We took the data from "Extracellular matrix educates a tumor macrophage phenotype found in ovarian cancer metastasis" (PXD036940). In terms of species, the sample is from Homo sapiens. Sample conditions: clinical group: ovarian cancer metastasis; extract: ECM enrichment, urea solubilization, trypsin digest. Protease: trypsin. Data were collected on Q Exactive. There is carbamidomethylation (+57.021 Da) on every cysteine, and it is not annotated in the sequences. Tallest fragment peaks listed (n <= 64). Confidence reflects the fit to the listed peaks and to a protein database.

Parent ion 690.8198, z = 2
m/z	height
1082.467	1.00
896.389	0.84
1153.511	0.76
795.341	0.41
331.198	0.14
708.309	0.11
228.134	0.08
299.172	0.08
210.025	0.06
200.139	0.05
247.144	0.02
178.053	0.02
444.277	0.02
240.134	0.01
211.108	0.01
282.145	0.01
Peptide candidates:
* NLAWTSGTNCTR | 90%
Modified residues: only the fixed ones
Chemical formula: C56H89N19O20S
Calculated monoisotopic mass: 1379.6252 Da
Error: -0.1 ppm
Matched intensity: 92%
Species: Homo sapiens
Residues whose order the peaks leave open: N1-L2, G7-R12
Identified fragments:
y6	708.309
y7 +S	795.341
y8 +T	896.389
y9 +W	1082.467
y10 +A	1153.511
b2 +NL	228.134
b3 +A	299.172
b2-NH3	211.108
b3-NH3	282.145
a2	200.139